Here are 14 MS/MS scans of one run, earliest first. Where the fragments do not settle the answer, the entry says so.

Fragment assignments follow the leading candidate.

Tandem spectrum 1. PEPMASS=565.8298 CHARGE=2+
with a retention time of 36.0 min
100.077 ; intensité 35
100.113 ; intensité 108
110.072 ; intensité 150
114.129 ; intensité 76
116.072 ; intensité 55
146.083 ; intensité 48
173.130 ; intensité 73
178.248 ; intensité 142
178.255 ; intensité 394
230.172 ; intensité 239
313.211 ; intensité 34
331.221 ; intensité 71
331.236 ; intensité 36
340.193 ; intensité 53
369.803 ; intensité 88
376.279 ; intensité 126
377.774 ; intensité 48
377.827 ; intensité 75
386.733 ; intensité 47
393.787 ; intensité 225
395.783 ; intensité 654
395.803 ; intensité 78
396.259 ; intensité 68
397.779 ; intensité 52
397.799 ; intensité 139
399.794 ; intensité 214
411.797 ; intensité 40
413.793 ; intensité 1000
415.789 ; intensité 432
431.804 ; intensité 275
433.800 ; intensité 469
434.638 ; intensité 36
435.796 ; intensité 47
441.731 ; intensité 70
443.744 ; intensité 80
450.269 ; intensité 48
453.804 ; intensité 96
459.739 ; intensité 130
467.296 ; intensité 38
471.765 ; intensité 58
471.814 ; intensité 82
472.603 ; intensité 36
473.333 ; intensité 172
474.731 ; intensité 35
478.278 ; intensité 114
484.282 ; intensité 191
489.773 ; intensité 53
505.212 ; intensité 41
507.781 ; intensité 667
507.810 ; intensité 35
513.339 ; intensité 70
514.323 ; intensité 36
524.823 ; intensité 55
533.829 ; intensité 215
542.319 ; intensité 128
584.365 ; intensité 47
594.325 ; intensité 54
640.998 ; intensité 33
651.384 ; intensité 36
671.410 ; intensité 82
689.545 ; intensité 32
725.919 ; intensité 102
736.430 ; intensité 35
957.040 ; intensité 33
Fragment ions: no ion series assigned
Peptide call: not identified

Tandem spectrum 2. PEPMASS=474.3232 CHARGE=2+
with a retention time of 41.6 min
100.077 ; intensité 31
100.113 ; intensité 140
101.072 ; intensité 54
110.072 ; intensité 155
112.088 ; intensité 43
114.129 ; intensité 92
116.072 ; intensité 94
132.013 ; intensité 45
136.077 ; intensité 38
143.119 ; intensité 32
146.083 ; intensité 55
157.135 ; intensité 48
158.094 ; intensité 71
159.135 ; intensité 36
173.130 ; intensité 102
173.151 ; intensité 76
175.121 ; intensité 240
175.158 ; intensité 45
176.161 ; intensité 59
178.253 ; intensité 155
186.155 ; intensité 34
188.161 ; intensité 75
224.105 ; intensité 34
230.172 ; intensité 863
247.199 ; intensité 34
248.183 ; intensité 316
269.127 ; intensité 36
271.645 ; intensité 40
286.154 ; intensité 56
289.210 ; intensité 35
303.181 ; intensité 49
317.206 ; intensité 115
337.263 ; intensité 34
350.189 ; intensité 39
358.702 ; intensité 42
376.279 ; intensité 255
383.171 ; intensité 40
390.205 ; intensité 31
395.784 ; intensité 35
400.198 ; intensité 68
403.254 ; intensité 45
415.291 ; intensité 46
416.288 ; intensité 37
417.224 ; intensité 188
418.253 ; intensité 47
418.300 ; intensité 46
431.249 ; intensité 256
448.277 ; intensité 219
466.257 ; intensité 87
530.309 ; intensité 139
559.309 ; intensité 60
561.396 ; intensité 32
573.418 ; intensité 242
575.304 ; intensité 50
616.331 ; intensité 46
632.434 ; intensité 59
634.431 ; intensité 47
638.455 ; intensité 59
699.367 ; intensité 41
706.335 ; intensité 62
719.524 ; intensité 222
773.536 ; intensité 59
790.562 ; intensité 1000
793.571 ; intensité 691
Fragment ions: no ion series assigned
Peptide call: unidentified

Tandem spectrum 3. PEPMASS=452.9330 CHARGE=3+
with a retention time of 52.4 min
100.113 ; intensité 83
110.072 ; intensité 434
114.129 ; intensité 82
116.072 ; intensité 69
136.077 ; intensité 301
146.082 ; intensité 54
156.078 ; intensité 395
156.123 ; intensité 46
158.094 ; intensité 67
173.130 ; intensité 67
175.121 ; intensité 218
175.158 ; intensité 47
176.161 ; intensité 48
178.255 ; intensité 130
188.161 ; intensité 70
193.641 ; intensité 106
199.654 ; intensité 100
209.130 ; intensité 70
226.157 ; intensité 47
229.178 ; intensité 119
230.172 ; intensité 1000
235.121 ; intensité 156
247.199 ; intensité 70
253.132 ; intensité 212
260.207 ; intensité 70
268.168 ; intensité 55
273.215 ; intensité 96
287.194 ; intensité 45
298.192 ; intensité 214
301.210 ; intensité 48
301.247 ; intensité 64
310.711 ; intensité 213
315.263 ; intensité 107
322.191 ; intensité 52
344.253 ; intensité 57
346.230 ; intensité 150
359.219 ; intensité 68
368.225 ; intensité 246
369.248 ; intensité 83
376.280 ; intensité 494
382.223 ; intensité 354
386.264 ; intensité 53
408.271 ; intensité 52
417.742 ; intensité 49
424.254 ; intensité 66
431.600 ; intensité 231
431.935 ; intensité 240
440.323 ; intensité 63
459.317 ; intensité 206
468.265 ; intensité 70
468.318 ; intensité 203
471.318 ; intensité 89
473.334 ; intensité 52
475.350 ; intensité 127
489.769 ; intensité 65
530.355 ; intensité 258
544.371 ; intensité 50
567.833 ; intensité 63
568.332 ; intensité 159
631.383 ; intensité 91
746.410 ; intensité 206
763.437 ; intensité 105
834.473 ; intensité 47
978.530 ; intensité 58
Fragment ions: imm Y = 136.077, b1(2+) = 193.641, tag ion = 230.172, y1 = 376.280, b4(2+) = 382.223, b5(2+) = 417.742, precursor-CH4SO(3+) = 431.600, precursor-CH4SO(3+) M+1 = 431.935, y2-CH4SO = 459.317, b2-NH3 = 468.318, y3-CH4SO = 530.355, b3-NH3 = 631.383, b4-NH3 = 746.410, b4 = 763.437, b5 = 834.473
Peptide call: (+229.16)-RVYDAM(+15.99)K(+229.16) [60%]

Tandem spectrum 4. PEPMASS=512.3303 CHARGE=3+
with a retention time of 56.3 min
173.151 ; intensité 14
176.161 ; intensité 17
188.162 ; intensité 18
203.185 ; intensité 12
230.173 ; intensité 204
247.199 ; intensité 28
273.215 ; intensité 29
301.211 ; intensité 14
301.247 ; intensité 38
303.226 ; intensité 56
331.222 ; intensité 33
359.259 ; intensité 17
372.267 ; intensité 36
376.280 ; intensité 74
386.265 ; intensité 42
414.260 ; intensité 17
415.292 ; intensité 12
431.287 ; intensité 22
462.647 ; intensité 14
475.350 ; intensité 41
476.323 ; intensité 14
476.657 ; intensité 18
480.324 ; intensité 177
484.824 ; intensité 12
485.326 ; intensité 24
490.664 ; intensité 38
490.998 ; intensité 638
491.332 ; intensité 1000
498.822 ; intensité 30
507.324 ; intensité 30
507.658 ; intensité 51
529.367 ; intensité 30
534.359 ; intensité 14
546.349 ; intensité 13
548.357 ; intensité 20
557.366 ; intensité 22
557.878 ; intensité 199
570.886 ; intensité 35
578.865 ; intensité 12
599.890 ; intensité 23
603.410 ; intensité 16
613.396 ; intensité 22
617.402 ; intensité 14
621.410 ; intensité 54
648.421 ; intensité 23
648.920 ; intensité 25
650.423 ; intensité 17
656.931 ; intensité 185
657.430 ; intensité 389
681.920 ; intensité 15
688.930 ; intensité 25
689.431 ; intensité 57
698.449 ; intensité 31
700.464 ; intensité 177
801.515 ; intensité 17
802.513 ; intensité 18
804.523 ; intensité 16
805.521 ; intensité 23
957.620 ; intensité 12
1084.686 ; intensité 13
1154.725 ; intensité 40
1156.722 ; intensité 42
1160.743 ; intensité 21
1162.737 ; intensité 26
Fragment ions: tag ion = 230.173, a1 = 303.226, b1 = 331.222, y1 = 376.280, b2-CH4SO = 414.260, y2 = 475.350, precursor-CH4SO(3+) = 490.998, precursor-CH4SO(3+) M+1 = 491.332, y5(2+) = 529.367, y3 = 603.410, y4 = 700.464
Peptide call: (+229.16)-TM(+15.99)K(+229.16)PQVK(+229.16) [90%]
Theoretical neutral mass: 1533.9521 Da
Cleavages seen: 6 of 6
Source protein: DNA polymerase III subunit delta (Dhaf_4316, B8FUQ1)
Residues whose order the peaks leave open: none

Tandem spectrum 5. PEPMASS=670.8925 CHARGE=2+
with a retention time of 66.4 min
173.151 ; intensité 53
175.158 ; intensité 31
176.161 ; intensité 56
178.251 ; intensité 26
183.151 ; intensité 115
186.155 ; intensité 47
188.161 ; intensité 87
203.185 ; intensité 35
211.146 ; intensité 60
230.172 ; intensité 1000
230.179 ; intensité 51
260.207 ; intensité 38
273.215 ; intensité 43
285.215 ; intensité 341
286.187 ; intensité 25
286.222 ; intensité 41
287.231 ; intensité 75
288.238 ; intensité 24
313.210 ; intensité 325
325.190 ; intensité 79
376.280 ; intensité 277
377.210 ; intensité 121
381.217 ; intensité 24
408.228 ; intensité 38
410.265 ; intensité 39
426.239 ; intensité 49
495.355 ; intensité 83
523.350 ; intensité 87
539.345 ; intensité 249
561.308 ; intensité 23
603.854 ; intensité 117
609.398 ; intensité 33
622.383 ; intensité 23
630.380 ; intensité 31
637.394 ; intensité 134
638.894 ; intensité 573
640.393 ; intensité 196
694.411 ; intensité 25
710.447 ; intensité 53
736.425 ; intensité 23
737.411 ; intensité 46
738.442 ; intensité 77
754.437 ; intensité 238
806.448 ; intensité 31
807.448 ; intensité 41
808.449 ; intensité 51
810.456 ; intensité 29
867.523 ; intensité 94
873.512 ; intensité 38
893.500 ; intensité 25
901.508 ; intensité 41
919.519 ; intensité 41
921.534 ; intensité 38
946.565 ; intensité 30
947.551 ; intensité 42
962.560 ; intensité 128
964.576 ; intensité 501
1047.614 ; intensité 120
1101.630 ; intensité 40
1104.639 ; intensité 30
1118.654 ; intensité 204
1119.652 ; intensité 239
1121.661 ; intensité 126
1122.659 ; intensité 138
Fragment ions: tag ion = 230.172, PLN internal = 325.190, y1 = 376.280, b1 = 377.210, b2-CH4SO = 410.265, PLNT internal = 426.239, b3-CH4SO = 523.350, y2 = 539.345, y3-H2O = 622.383, b4-CH4SO = 637.394, precursor-CH4SO(2+) = 638.894, y3 = 640.393, y4-H2O = 736.425, y4-NH3 = 737.411, b5-CH4SO = 738.442, y4 = 754.437, y5 = 867.523, b6-CH4SO = 901.508, y6-H2O = 946.565, y6-NH3 = 947.551, y6 = 964.576
Peptide call: (+229.16)-M(+15.99)PLNTYK(+229.16) [98%]
Theoretical neutral mass: 1339.7576 Da
Cleavages seen: 6 of 6
Source protein: DNA gyrase subunit A (gyrA, B8FXX1)
Residues whose order the peaks leave open: none

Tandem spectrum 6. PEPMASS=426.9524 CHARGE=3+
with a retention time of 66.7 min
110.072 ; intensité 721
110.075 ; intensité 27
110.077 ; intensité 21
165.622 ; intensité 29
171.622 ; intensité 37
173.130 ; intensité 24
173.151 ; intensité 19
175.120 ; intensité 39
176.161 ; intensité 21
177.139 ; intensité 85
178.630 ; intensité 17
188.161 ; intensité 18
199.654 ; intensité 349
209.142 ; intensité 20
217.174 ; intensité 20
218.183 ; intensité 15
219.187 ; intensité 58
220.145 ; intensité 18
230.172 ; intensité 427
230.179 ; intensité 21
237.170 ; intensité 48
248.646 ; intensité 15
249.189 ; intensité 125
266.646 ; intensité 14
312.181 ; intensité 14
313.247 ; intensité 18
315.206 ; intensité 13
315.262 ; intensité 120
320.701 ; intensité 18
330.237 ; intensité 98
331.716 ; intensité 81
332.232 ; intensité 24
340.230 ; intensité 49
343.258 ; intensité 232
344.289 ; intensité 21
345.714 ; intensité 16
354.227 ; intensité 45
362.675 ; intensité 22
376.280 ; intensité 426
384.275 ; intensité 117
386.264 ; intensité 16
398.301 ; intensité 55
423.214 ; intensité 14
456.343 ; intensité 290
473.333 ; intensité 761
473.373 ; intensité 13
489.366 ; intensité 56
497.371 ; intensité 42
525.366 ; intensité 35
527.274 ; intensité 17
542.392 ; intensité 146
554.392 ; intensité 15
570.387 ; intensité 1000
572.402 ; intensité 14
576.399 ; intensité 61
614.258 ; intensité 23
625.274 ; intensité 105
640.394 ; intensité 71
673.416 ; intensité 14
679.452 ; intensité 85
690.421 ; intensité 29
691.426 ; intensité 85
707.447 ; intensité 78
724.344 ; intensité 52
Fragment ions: imm H = 110.072, tag ion = 230.172, y2(2+) = 237.170, a1 = 315.262, b1 = 343.258, b4-NH3(2+) = 345.714, b4(2+) = 354.227, y1 = 376.280, b2 = 456.343, y2 = 473.333, a3 = 542.392, y3-H2O = 554.392, b3 = 570.387, y3 = 572.402, a4 = 679.452, b4-NH3 = 690.421, b4 = 707.447
Peptide call: (+229.16)-IINHVPK(+229.16) [85%]
Theoretical neutral mass: 1277.8225 Da
Cleavages seen: 6 of 6
Source protein: Pyruvate formate-lyase (Dhaf_1246, B8G188)
Residues whose order the peaks leave open: none

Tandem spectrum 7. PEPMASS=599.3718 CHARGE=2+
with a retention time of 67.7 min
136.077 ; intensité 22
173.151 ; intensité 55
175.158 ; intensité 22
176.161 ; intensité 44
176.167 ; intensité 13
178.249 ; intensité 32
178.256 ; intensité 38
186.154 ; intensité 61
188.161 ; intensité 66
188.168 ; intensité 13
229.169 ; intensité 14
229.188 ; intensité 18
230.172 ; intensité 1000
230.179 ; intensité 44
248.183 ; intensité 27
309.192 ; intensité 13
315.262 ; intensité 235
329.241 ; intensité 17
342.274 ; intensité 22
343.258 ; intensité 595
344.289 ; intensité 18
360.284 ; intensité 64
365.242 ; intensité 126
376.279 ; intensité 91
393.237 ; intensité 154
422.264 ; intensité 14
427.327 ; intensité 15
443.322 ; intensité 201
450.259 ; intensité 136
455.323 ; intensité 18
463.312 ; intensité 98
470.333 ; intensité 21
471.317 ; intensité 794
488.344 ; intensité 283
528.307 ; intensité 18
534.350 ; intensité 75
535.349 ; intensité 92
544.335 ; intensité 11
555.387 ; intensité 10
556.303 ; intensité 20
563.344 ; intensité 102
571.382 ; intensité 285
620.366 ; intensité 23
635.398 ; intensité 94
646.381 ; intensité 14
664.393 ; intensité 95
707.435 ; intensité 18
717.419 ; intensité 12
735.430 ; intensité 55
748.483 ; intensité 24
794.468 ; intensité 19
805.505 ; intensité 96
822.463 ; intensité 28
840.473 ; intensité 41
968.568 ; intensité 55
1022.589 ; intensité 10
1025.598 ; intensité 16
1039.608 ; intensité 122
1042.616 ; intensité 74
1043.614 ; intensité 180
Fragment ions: no ion series assigned
Peptide call: unassigned

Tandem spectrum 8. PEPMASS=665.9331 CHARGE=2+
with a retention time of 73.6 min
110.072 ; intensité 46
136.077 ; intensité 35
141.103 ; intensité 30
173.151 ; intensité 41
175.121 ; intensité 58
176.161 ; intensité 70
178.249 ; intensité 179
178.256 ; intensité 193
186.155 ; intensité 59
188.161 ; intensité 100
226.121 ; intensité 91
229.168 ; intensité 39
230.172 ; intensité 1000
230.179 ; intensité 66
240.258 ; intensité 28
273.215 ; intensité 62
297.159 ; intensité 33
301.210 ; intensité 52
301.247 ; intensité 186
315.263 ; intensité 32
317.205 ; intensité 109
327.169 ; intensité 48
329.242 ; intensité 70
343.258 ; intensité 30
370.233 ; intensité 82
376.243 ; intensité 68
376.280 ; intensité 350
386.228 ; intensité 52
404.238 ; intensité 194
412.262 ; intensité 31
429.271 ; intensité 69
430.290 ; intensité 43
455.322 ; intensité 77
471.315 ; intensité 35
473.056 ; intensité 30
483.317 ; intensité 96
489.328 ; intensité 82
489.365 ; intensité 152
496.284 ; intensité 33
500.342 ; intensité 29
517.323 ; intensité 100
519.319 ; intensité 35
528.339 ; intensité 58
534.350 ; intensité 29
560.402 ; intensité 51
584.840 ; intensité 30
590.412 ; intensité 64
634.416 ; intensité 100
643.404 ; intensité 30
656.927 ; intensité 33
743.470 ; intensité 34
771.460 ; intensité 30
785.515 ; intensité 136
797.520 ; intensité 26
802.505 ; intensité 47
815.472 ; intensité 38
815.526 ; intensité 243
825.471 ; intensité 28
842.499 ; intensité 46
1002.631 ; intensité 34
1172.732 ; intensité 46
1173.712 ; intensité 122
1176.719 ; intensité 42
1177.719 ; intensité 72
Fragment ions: tag ion = 230.172, a1 = 301.247, b1 = 329.242, y1 = 376.280, b2 = 430.290, y2 = 489.365, y3 = 560.402, b4 = 643.404, precursor-H2O(2+) = 656.927, a5 = 743.470, b5 = 771.460, y5 = 802.505, b6-NH3 = 825.471, b6 = 842.499, y7 = 1002.631
Peptide call: (+229.16)-VTVNQALK(+229.16) [95%]
Theoretical neutral mass: 1329.8386 Da
Cleavages seen: 7 of 7
Source protein: Transcriptional regulator, Crp/Fnr family (Dhaf_1724, B8FPV6)
Residues whose order the peaks leave open: none

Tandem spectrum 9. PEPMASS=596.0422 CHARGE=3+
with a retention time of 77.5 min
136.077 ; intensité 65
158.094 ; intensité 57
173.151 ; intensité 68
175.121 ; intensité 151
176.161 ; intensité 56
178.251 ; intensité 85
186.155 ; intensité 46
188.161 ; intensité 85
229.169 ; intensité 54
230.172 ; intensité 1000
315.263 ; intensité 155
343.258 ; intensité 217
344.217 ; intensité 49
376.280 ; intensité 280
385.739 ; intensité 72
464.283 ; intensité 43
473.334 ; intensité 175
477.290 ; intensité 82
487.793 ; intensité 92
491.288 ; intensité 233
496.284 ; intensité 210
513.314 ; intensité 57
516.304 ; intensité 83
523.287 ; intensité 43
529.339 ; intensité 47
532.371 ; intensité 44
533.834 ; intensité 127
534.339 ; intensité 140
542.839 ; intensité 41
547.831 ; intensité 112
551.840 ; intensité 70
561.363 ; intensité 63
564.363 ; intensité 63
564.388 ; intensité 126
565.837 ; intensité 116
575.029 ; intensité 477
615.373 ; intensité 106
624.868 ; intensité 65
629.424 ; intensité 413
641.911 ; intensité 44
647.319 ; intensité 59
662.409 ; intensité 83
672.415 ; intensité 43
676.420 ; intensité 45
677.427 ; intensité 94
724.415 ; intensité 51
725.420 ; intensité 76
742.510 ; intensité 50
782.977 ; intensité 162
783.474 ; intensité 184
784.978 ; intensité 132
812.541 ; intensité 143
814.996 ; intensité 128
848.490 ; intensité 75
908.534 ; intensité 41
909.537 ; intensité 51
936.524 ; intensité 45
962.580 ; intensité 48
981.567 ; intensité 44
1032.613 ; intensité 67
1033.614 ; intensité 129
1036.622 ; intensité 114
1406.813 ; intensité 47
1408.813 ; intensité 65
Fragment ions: y1-NH3 = 158.094, y1 = 175.121, tag ion = 230.172, b1 = 344.217, b5(2+) = 487.793, b6(2+) = 516.304, b7(2+) = 565.837, b8(2+) = 615.373, y8 = 812.541
Peptide call: (+229.16)-NK(+229.16)GTDGVVLVGIR [90%]
Theoretical neutral mass: 1785.0878 Da
Cleavages seen: 6 of 12
Source protein: Bifunctional protein PyrR (pyrR, B8FT14)
Residues whose order the peaks leave open: K2-D5, L9-I12

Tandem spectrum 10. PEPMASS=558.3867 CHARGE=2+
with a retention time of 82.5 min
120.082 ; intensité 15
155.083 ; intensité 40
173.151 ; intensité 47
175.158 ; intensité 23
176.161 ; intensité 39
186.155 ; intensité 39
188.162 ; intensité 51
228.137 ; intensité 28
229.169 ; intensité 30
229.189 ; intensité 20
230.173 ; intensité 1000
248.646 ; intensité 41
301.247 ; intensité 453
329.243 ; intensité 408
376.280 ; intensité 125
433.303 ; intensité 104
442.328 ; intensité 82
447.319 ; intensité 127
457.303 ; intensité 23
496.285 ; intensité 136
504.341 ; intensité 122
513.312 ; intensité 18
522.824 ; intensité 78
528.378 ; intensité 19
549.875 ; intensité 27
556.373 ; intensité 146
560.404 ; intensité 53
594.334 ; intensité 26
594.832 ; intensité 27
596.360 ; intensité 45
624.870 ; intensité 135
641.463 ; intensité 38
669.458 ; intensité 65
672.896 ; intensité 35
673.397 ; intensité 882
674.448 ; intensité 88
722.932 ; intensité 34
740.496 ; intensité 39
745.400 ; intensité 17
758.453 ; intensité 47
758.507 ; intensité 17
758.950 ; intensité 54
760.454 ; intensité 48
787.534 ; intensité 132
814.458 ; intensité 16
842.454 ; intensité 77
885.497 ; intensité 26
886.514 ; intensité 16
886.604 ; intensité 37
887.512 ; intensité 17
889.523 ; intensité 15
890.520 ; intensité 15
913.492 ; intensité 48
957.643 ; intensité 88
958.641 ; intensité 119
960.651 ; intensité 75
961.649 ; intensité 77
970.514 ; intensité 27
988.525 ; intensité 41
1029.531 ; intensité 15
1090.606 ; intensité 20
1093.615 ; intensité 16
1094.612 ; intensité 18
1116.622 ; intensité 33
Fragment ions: no ion series assigned
Peptide call: not identified

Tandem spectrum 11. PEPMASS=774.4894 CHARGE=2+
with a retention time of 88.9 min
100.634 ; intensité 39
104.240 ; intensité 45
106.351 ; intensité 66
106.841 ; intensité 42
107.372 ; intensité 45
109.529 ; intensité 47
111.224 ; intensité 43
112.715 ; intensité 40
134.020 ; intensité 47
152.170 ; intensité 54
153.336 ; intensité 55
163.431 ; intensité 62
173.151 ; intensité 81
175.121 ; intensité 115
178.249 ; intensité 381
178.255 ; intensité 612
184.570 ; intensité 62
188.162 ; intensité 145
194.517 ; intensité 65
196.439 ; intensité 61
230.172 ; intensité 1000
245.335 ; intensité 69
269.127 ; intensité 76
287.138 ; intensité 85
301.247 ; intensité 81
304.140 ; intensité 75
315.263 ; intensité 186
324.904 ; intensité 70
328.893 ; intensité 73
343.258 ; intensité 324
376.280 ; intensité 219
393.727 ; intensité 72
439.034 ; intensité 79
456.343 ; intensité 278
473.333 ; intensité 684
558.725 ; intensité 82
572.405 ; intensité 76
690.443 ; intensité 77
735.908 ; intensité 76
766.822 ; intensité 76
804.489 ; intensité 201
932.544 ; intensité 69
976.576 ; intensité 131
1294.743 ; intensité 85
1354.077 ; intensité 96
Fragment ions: tag ion = 230.172, ANT-H2O internal = 269.127, ANT internal = 287.138, a1 = 315.263, b1 = 343.258, y1 = 376.280, b2 = 456.343, y2 = 473.333, y3 = 572.405, b4 = 690.443, b5 = 804.489, b7 = 976.576
Peptide call: (+229.16)-LLYANTAVPK(+229.16) [95%]
Theoretical neutral mass: 1546.9489 Da
Cleavages seen: 7 of 9
Source protein: Stage 0 sporulation protein A homolog (Dhaf_1561, B8FP86)
Residues whose order the peaks leave open: Y3-A4, T6-A7

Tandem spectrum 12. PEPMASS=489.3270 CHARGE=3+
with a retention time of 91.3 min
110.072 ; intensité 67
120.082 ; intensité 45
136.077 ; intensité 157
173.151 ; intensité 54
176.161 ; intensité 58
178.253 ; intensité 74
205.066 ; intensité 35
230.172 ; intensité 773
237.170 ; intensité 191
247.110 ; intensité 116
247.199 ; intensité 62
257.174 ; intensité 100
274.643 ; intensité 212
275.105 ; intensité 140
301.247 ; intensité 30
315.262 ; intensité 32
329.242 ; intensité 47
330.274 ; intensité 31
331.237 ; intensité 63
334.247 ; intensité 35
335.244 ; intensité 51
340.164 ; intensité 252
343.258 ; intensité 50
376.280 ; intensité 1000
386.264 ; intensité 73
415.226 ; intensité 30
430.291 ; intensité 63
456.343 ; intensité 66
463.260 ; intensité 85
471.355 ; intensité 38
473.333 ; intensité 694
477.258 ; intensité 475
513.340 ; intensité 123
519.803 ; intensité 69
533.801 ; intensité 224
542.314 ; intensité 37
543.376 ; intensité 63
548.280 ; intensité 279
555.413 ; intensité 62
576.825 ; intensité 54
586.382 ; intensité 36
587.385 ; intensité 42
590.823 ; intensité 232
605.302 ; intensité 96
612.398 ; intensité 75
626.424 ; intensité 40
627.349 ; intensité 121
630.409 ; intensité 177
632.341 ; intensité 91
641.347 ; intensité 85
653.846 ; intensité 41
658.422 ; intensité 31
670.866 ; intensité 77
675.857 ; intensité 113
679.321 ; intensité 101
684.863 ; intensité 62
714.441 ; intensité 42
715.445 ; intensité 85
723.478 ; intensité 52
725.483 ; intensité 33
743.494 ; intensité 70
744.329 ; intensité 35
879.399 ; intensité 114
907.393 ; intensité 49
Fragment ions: imm H = 110.072, tag ion = 230.172, y2(2+) = 257.174, a1 = 301.247, b1 = 329.242, y1 = 376.280, b2 = 430.291, y2 = 513.340, b3 = 543.376, b4-H2O = 612.398, y3 = 626.424, b4 = 630.409, y4 = 723.478, b5-H2O = 725.483, b5 = 743.494
Peptide call: (+229.16)-VTISLPLHK(+229.16) [99%]
Theoretical neutral mass: 1464.9434 Da
Cleavages seen: 8 of 8
Source protein: histidine kinase (Dhaf_4673, B8FXR9)
Residues whose order the peaks leave open: none

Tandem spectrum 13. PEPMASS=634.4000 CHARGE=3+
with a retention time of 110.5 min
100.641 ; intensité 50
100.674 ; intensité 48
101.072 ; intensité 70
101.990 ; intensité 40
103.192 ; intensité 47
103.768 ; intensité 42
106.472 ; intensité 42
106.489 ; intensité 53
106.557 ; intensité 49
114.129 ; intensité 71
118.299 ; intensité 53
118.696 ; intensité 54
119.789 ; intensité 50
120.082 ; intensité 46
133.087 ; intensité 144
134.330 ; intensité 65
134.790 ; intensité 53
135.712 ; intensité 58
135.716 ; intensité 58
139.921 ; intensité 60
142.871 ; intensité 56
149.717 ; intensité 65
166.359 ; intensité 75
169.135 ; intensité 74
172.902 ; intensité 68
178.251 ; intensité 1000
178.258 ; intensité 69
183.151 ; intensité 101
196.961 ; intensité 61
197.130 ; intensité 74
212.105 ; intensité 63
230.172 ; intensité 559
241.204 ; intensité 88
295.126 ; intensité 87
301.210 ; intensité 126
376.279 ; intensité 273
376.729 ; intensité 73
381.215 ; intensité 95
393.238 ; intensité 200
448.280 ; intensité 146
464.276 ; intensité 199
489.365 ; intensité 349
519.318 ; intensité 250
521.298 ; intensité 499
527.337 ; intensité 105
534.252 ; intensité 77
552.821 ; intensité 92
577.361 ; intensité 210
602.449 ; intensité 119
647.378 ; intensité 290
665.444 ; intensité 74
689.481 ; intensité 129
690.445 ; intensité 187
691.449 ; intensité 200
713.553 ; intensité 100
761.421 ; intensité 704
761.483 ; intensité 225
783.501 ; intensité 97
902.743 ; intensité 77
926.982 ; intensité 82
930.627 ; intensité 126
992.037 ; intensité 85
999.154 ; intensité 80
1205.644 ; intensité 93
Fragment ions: imm Q = 101.072, imm F = 120.082, tag ion = 230.172, b1 = 301.210, y1 = 376.279, b2 = 448.280, y2 = 489.365, b3 = 519.318, y3 = 602.449, b4 = 647.378, y4 = 689.481, b5 = 761.421, y6 = 930.627
Peptide call: (+229.16)-AFAQNPIQISILK(+229.16) [99%]
Theoretical neutral mass: 1900.1552 Da
Cleavages seen: 10 of 12
Source protein: serine-type D-Ala-D-Ala carboxypeptidase (Dhaf_3668, B8FQZ8)
Residues whose order the peaks leave open: P6-I7, Q8-I9

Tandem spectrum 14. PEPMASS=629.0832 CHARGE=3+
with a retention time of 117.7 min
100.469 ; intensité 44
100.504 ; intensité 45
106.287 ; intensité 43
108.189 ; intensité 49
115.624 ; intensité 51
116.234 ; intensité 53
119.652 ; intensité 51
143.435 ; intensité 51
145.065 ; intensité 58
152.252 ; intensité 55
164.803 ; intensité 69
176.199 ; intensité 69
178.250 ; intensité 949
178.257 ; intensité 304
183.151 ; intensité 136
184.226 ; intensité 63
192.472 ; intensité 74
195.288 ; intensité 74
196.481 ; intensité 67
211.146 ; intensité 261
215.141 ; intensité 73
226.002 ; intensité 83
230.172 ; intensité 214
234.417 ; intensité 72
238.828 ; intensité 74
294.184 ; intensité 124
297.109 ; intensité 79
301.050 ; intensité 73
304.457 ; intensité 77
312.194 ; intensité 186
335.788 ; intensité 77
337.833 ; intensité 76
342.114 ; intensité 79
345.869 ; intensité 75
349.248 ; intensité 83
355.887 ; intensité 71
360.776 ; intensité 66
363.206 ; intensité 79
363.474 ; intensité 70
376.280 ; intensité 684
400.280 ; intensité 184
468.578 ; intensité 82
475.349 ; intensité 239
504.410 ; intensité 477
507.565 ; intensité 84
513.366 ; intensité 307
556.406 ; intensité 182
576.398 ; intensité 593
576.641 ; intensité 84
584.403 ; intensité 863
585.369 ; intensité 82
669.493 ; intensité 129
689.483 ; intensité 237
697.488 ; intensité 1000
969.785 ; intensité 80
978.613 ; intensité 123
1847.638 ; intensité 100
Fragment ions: IP-CO internal = 183.151, IP internal = 211.146, LT internal = 215.141, tag ion = 230.172, PLT-H2O internal = 294.184, PLT internal = 312.194, y1 = 376.280, b2 = 400.280, y2 = 475.349, b3 = 513.366, a4 = 556.406, y3 = 576.398, b4 = 584.403, a5 = 669.493, y4 = 689.483, b5 = 697.488, y7 = 978.613
Peptide call: (+229.16)-AVLAIPLTSTLTVK(+229.16) [99%]
Theoretical neutral mass: 1884.2065 Da
Cleavages seen: 9 of 13
Source protein: DUF1659 domain-containing protein (Dhaf_2868, B8FXH2)
Residues whose order the peaks leave open: A1-V2, P6-L7, T8-T10

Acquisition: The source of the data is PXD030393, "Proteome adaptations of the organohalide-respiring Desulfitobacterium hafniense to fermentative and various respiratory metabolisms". The sample material stems from Desulfitobacterium hafniense DCB-2. Sample details: strain: DCB-2; material: cells; extract: OFF-Gel peptide fraction; fraction: 12. Protein cleavage by trypsin. How were the spectra acquired? On Orbitrap Fusion Lumos, using HCD.